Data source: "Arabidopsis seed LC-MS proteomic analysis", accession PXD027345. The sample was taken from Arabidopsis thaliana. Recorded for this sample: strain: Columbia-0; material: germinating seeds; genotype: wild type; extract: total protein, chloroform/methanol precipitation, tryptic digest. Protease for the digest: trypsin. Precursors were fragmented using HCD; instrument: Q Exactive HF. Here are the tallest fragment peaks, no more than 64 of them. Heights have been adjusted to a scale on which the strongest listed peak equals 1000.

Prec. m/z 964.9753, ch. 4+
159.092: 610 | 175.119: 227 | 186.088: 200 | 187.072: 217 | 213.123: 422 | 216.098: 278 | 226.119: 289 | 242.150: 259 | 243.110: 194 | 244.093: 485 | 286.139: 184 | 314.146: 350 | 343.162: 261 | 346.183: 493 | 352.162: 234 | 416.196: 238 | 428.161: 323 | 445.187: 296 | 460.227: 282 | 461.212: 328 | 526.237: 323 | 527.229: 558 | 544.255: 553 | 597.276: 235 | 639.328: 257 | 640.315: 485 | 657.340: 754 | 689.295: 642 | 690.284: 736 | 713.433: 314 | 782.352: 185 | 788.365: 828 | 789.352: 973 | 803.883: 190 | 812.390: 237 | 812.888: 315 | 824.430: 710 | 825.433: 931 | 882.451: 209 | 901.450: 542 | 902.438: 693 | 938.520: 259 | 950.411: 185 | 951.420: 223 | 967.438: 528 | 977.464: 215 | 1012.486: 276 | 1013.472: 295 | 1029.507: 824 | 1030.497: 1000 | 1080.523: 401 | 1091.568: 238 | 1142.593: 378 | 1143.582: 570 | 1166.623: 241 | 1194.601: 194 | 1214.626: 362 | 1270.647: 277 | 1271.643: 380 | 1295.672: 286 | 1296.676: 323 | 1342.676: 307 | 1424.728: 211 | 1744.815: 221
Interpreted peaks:
- y1 +R, 175.119
- y3 +GN, 346.183
- y4 +N[Deamidated], 461.212
- y6 +ND, 690.284
- y7 +V, 789.352
- y8 +I, 902.438
- y9 +Q, 1030.497
- y10 +I, 1143.582
- y11 +Q, 1271.643
- y12 +A, 1342.676
- y16, 1744.815
- b2 +QN, 243.110
- b3 +A, 314.146
- b4 +M, 445.187
- b5 +V, 544.255
- b6 +L, 657.340
- b8 +PQ, 882.451
- y9-H2O, 1012.486
- y9-NH3, 1013.472
- b4-NH3, 428.161
- b5-NH3, 527.229
- b6-H2O, 639.328
- b6-NH3, 640.315
- NA internal, 186.088
- GE internal, 187.072
- PQ internal, 226.119
- QI internal, 242.150
- NAMV internal, 416.196
- PQWNA internal, 597.276
- imm. W, 159.092
Putative peptide: QNAMVLPQWNANANAILYVTDGEAQIQIVNDN[Deamidated]GNR selected as M+1 - 55% / QNAMVLPQWNAN[Deamidated]ANAILYVTDGEAQIQIVNDN[Deamidated]GNR - 10% / QNAMVLPQWN[Deamidated]ANANAILYVTDGEAQIQIVNDN[Deamidated]GNR - 10% / QNAMVLPQWNANAN[Deamidated]AILYVTDGEAQIQIVNDN[Deamidated]GNR - 10%